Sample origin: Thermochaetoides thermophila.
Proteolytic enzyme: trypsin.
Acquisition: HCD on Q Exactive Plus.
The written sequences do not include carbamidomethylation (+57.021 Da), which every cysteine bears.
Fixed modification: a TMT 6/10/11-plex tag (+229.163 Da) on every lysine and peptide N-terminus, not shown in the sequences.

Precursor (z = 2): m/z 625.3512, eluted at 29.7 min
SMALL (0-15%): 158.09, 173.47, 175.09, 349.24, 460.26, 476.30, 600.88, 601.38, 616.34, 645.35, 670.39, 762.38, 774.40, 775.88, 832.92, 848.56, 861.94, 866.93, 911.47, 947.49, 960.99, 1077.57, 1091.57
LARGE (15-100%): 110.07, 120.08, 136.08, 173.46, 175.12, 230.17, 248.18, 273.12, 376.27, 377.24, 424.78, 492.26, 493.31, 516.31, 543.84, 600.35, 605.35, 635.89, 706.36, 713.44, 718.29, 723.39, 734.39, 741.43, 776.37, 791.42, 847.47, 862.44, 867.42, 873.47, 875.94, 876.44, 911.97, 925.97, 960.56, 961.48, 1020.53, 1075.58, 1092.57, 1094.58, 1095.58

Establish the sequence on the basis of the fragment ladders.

At charge 2+, a precursor m/z of 625.3512 gives a neutral mass of 1248.688 Da.

y series from the C-terminal end, starting value H2O + H+ (19.018):
y1 175.12: +156.10 = R
y(n) 516.31: +341.19 = a gap of unknown composition
y(n) 645.35: +129.04 = E
y(n) 774.40: +129.05 = E
y(n) 873.47: +99.07 = V
What remains between the final y ion and the whole peptide (MH+)? 376.23 = F with the terminal +229.16

From a start of one proton (1.007), the b ions read from the N-terminal end:
b1 377.24: +376.23 = F with the terminal +229.16
b2 476.30: +99.06 = V
b3 605.35: +129.05 = E
b4 734.39: +129.04 = E
b5 847.47: +113.08 = L/I
b6 960.56: +113.09 = L/I
b7 1075.58: +115.02 = D
End of the b ladder to MH+ - H2O: 156.10 = R

The spectrum is assigned to FVEELIDR, calculated mass 1248.692 Da. The steps do not tell L from I, so the letters chosen there are not shown by the ladders.

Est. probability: 99%
Peaks accounted for: 120.08 -> F immonium; 158.09 -> y1-NH3+; 175.12 -> y1+; 230.17 -> intact tag; 273.12 -> y2-NH3+; 349.24 -> a1+; 377.24 -> b1+; 476.30 -> b2+; 516.31 -> y4+; 605.35 -> b3+; 616.34 -> prec-H2O++; 645.35 -> y5+; 734.39 -> b4+; 774.40 -> y6+; 847.47 -> b5+; 873.47 -> y7+; 960.56 -> b6+; 1075.58 -> b7+